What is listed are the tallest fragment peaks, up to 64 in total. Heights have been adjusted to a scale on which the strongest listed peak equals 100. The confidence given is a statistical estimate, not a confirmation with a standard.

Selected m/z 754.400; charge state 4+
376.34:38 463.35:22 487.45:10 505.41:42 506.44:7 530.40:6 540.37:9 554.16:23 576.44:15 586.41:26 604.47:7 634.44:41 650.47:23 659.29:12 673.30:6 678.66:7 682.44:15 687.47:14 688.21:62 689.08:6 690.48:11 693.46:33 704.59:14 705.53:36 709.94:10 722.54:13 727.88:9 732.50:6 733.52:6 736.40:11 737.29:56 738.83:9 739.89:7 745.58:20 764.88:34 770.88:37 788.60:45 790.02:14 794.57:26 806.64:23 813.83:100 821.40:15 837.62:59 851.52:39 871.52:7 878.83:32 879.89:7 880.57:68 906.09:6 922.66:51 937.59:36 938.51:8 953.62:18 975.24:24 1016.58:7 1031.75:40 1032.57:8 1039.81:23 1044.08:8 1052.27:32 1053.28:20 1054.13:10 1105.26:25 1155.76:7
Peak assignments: 376.34 y(1), 505.41 y(2), 634.44 y(3), 705.53 y(4), 806.64 y(5), 953.62 y(6), 540.37 y(13)+++, 922.66 y(15)++, 1039.81 y(17)++, 530.40 b(3), 693.46 b(4), 937.59 b(6), 586.41 b(8)++, 975.24 b(16)++, 650.47 b(16)+++, 1031.75 b(17)++, 688.21 b(17)+++, 1105.26 b(18)++, 737.29 b(18)+++, 1155.76 b(19)++, 770.88 b(19)+++, 794.57 b(20)+++, 837.62 b(21)+++, 487.45 y(2)-H2O, 687.47 y(4)-H2O, 722.54 y(12)-H2O++, 1016.58 b(7)-H2O, 506.44 y(2) iso1, 938.51 b(6) iso1
Leading candidate: [+229.1629]-ENGYPFPHPERPGGAIIFTAEEK[+229.1629] (very high, 99%)
PTMs: a TMT 6/10/11-plex tag on the N-terminus and a TMT 6/10/11-plex tag on K23
Elemental formula: C133[13C]8H210N32[15N]2O39
Calculated monoisotopic mass: 3013.5704 Da
Explained intensity: 55%
Bond coverage: 12 of 22
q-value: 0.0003
From protein: RNA exonuclease 1 homolog (REXO1, Q8N1G1)
Location: 941-963
Species: Homo sapiens
Observed mass: 3013.571 Da

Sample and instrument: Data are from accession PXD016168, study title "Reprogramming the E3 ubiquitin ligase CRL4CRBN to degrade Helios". organism=Homo sapiens. Sample details: run type: fraction series; strain: Jurkat; material: cells; health: T-cell acute lymphoblastic leukemia cell line; time: 4 hours; tmt channels: vehicle (DMSO) x3, ALV1 1 µM, ALV2 1 µM; fraction: 20. The proteins were cleaved with trypsin. Fragment spectra were generated by CID and measured on Orbitrap Fusion Lumos. MS2 resolution: low (0.5 m/z tolerance).